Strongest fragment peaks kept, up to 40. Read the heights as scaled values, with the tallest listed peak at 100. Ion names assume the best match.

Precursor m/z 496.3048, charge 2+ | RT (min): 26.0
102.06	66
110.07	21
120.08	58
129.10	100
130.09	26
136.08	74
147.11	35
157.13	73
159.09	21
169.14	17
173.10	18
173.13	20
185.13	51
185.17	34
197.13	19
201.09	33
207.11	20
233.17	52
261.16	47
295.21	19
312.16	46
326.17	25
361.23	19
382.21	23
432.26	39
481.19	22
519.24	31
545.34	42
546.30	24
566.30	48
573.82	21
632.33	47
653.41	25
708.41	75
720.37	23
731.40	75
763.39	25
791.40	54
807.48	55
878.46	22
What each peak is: Imm-Y at 136.08; a2 at 157.13; b2 at 185.13; y3 at 361.23; y4 at 432.26; y5 at 545.34; y6 at 708.41; y7 at 807.48
Rank 1: ALVYLAVSR
Probability: 99%
Modifications: none
Share of listed intensity explained: 28%
Bonds covered: 5 of 8
Source protein: CreA family protein (C3Y92_04785, A0A4P6I5Q7)
Order not fixed by the main ion series: A1-L2, V7-R9

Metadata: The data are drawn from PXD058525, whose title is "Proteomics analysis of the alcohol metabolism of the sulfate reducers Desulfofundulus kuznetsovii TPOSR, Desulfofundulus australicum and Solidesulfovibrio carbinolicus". Experimental condition: material: cells; genotype: wild type; treatment: electron donor: ethanol; dose: 20 mM; medium: sulfate basal medium with cobalt and vitamin B12; time: mid-exponential phase. Digestion: trypsin. Which instrument and fragmentation? Orbitrap Exploris 480 and HCD.